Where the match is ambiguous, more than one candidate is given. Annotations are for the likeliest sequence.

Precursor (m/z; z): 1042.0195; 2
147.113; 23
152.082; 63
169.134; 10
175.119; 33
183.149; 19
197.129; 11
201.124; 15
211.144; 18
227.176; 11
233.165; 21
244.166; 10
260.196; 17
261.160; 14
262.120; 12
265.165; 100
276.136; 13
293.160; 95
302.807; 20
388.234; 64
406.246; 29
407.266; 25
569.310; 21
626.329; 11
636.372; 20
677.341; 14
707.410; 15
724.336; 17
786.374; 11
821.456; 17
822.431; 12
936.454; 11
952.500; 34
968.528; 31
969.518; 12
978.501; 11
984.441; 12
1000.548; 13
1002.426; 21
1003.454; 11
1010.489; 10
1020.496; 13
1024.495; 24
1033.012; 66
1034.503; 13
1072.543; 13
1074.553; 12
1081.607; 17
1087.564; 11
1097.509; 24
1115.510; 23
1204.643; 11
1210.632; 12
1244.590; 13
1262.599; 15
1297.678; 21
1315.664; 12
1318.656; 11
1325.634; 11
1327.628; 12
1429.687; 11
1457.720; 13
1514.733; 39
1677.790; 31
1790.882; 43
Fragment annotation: 147.113: y1, 152.082: a1, 227.176: int. IL, 233.165: int. IF-CO, 260.196: y2, 261.160: int. IF, 262.120: int. FN, 265.165: a2, 276.136: int. QF, 293.160: b2, 388.234: b3-H2O, 406.246: b3, 407.266: y3, 569.310: b4, 626.329: b5, 636.372: y5, 707.410: y6, 724.336: b12(2+), 786.374: b6, 821.456: y7, 952.500: y16(2+), 968.528: y8, 984.441: b8-H2O, 1002.426: b8, 1033.012: p-H2O(2+), 1081.607: y9, 1097.509: b9-H2O, 1115.510: b9, 1210.632: y10, 1244.590: b10-H2O, 1262.599: b10, 1297.678: y11, 1457.720: y12, 1514.733: y13, 1677.790: y14, 1790.882: y15
Putative IDs:
1) (+42.01)-HILYGC(+57.02)SEIFNATQFIK [65%]
2) another sequence or form [35%]
Precursor neutral mass: 2082.024 Da

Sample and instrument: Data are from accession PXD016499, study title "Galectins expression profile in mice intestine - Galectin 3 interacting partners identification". Sample species: Mus musculus. The sample: strain: C57BL/6; material: jejunum enterocytes. enzyme=trypsin. Ions fragmented via HCD.